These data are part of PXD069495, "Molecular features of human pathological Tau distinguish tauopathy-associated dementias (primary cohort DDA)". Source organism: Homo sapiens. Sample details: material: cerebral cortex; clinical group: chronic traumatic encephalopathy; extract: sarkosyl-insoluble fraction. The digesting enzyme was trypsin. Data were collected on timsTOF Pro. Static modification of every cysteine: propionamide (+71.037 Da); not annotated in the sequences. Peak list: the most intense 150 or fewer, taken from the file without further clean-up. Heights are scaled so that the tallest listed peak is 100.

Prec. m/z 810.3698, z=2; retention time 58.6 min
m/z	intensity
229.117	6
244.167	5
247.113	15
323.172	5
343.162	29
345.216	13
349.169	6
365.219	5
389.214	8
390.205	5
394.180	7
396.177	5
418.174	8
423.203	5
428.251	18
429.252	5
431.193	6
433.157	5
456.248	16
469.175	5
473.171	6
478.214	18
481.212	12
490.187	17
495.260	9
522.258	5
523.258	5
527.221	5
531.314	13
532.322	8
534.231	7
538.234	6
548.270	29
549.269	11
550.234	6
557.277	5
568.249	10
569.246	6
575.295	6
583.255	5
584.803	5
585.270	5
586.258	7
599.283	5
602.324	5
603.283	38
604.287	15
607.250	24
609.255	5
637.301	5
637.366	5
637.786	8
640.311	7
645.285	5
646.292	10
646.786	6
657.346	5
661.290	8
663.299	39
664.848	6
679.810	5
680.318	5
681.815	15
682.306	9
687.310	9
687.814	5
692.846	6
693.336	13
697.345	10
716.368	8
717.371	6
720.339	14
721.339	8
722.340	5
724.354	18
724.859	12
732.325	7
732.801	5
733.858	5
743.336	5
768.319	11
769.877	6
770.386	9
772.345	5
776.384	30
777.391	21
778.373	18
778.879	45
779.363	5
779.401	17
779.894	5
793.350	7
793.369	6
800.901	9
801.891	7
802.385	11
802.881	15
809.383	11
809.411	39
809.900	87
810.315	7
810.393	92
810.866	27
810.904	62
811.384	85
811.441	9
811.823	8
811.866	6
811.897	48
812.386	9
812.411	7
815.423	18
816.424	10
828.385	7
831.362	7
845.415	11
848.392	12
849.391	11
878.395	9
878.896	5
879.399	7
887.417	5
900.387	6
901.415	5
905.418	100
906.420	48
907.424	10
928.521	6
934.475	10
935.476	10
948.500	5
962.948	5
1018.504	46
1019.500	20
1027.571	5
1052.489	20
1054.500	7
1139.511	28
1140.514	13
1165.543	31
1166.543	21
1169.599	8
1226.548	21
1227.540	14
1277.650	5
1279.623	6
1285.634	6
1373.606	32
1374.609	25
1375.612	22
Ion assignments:
y2 +CR: 349.17
y3 +E: 478.21
y4 +E: 607.25
y5 +I: 720.34
y6 +Q: 848.39
y7 +G: 905.42
y8 +F: 1052.49
y9 +S: 1139.51
y10 +S: 1226.55
y11 +F: 1373.61
y11²⁺: 687.31
b2 +VM[Oxidation]: 247.11
b3 +F: 394.18
b4 +S: 481.21
b5 +S: 568.25
b7 +FG: 772.35
b8 +Q: 900.39
y6-NH3: 831.36
y7-H2O: 887.42
b5-H2O: 550.23
int. M[Oxidation]FSS: 469.18
y11²⁺ isotope: 687.81
y5 isotope: 721.34
y5 2nd isotope: 722.34
y6 isotope: 849.39
y7 isotope: 906.42
y7 2nd isotope: 907.42
y9 isotope: 1140.51
y11 isotope: 1374.61
y11 2nd isotope: 1375.61
Candidate: VM[Oxidation]FSSFGQIEECR (very strong, 99%)
Mods: oxidation on M2; Mass error: +8.1 ppm; Intensity explained: 24%; Cleavages seen: 10 of 12; From protein: CUGBP Elav-like family member 1 (CELF1, Q92879); Protein positions: 126-138; Measured neutral mass: 1618.725 Da
Probably co-isolated: LDNLM[Oxidation]LELDGTENK [z=2] - b2 229.12, b3 343.16, b4 456.25, y5 548.27, b5 603.28, y6 663.30, b6 716.37, y7 776.38, y9 1018.50, y10 1165.54